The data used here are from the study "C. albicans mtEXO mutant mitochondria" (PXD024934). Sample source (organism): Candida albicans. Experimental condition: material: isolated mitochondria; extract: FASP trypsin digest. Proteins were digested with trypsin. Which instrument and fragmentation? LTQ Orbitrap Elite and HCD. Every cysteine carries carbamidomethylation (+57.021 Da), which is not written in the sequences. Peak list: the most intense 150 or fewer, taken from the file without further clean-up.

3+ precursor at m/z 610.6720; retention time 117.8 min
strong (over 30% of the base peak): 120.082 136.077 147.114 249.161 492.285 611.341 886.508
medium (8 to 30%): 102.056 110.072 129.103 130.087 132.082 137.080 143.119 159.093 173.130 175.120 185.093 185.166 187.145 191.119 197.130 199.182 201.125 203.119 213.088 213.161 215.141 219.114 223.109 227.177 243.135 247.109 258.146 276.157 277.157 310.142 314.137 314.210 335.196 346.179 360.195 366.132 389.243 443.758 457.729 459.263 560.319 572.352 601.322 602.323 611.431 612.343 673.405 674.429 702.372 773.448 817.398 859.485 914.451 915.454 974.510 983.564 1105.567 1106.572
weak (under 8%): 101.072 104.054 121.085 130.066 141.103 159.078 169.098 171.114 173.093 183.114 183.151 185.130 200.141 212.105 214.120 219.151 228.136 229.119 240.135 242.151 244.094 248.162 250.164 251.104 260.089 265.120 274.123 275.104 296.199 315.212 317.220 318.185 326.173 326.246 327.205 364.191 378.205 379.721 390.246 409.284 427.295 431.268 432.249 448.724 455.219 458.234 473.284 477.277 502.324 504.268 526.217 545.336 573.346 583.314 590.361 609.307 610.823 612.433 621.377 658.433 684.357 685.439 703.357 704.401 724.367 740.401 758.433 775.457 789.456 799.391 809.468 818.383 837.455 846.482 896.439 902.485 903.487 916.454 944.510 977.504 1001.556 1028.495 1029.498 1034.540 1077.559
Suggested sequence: LYTVLLVNPDTPDLEK
Assignment confidence: 99%
Formula: C84H136N18O27
Precursor mass error: +6.5 ppm
Matched intensity: 37%
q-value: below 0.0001
Protein: Large ribosomal subunit protein mL38 (CAALFM_C203560CA, Q5AHD3)
Location: 236-251
Organism: Candida albicans
Precursor neutral mass: 1828.994 Da
Ion assignments:
102.056 immonium E
129.103 y_1-H2O
130.087 y_1-NH3
136.077 immonium Y
137.080 immonium Y isotope
147.114 y_1
249.161 a_2
250.164 a_2 isotope
258.146 y_2-H2O
276.157 y_2
277.157 b_2
296.199 internal TVL-H2O
314.137 internal PDT
314.210 internal TVL
315.212 internal TVL isotope
326.173 internal PDL
326.246 internal VLL
327.205 internal LVN
346.179 internal YTV-H2O
360.195 b_3-H2O
364.191 internal YTV
378.205 b_3
389.243 y_3
390.246 y_3 isotope
427.295 internal TVLL
448.724 y_8-H2O++
455.219 internal PDLE
457.729 y_8++
458.234 y_8++ isotope
459.263 b_4-H2O
477.277 b_4
504.268 y_4
526.217 internal PDTPD
572.352 b_5-H2O
583.314 y_5-H2O
590.361 b_5
601.322 y_5
602.323 y_5 isotope
684.357 y_6-H2O
685.439 b_6-H2O
702.372 y_6
799.391 y_7-H2O
817.398 y_7
896.439 y_8-H2O
914.451 y_8
915.454 y_8 isotope
916.454 y_8 2nd isotope
1028.495 y_9
1029.498 y_9 isotope